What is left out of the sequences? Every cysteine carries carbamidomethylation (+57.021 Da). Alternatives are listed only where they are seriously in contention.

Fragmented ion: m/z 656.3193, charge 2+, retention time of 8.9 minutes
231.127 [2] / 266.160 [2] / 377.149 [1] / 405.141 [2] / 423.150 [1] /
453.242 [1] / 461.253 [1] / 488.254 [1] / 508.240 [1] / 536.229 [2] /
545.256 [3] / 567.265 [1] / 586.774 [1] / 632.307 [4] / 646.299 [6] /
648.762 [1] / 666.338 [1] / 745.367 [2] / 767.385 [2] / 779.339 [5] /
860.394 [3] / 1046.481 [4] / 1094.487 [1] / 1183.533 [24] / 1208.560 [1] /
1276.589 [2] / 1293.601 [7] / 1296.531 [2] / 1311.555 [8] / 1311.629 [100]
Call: KHWDVTPDDAK
P(correct): 0.99
Monoisotopic mass: 1310.6255 Da | Error: -1.1 ppm | Explained intensity: 77% | Backbone bonds with an ion: 7 of 10 | Neutral mass: 1310.624 Da
Ions assigned:
231.127 [2] "?" / 266.160 [2] "b2" / 377.149 [1] "?" / 405.141 [2] "?" / 423.150 [1] "?" /
453.242 [1] "?" / 461.253 [1] "?" / 488.254 [1] "?" / 508.240 [1] "?" / 536.229 [2] "?" /
545.256 [3] "y5" / 567.265 [1] "b4" / 586.774 [1] "?" / 632.307 [4] "?" / 646.299 [6] "y6" /
648.762 [1] "?" / 666.338 [1] "b5" / 745.367 [2] "y7" / 767.385 [2] "b6" / 779.339 [5] "?" /
860.394 [3] "y8" / 1046.481 [4] "y9" / 1094.487 [1] "b9" / 1183.533 [24] "y10" / 1208.560 [1] "?" /
1276.589 [2] "?" / 1293.601 [7] "?" / 1296.531 [2] "?" / 1311.555 [8] "?" / 1311.629 [100] "precursor"

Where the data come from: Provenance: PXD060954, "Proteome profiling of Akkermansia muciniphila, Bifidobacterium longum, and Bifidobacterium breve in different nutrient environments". The sample was taken from Akkermansia muciniphila ATCC BAA-835. The sample: strain: ATCC BAA-835; treatment: monoculture; medium: BHI base medium; material: cell pellet; time: 24 h. Proteolytic enzyme: trypsin. MS instrument: timsTOF Pro.